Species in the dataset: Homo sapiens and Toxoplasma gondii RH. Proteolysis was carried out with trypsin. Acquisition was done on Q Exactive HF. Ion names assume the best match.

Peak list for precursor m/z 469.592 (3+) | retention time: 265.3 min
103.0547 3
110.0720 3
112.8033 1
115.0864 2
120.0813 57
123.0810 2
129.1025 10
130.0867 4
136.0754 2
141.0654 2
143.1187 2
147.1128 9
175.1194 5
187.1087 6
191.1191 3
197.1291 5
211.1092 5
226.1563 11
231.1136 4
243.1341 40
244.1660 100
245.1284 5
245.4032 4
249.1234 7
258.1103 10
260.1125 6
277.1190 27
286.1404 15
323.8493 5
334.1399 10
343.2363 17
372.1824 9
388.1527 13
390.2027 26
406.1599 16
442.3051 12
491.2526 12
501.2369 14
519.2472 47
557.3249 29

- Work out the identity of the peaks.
  y1+ 147.1128
y2+ 244.1660
y3+ 343.2363
y4+ 442.3051
y5+ 557.3249
b2+ 243.1341
b3+ 390.2027
b4+ 519.2472
y1-H2O+ 129.1025
y1-NH3+ 130.0867
y2-H2O+ 226.1563
b4-H2O+ 501.2369
a4+ 491.2526
int. VP 197.1291
int. EF-CO 249.1234
int. EF 277.1190
int. ADV 286.1404
int. FAD 334.1399
int. EFE-H2O 388.1527
int. EFE 406.1599
imm. F 120.0813

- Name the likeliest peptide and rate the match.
  IEFELFADVVPK
Match probability: 99%

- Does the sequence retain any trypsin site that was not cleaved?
  No site was missed.

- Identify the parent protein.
  peptidylprolyl isomerase (BN1205_043590, B9Q019, Toxoplasma gondii), residues 196 to 207.